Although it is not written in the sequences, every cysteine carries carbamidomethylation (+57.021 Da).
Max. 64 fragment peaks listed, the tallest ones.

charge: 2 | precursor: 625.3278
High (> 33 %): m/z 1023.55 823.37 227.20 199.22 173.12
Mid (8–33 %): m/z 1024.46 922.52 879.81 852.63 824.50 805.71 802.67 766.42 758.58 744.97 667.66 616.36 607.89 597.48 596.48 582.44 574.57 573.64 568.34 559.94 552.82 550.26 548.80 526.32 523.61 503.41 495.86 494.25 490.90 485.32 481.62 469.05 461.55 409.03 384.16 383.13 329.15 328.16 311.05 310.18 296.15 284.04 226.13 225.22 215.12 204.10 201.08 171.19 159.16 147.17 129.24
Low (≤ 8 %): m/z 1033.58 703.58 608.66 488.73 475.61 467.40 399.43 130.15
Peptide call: LLTVGTDCSVGK
Certainty: 99%
Monoisotopic mass: 1248.6384 Da
Error: +2.1 ppm
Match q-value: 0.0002
Residues the ladder does not order: T6-D7, C8-V10
What each peak is: 147.17 is y(1), 199.22 is a(2), 204.10 is y(2), 227.20 is b(2), 310.18 is b(3)-H2O, 328.16 is b(3), 399.43 is a(4), 467.40 is b(5)-NH3, 550.26 is y(5), 616.36 is parent-H2O²⁺, 766.42 is y(7), 823.37 is y(8), 824.50 is y(8) 13C, 922.52 is y(9), 1023.55 is y(10), 1024.46 is y(10) 13C

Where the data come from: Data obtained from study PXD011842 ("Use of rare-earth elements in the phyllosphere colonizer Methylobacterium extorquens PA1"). Material from Methylorubrum extorquens PA1 was analysed. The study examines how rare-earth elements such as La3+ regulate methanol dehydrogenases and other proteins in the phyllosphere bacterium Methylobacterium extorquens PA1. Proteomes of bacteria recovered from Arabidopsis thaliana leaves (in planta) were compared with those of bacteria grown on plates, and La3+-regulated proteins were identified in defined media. Digestion was done with trypsin. Acquisition: HCD on Orbitrap Fusion. Low-resolution MS/MS; allow 0.5 m/z on fragment masses.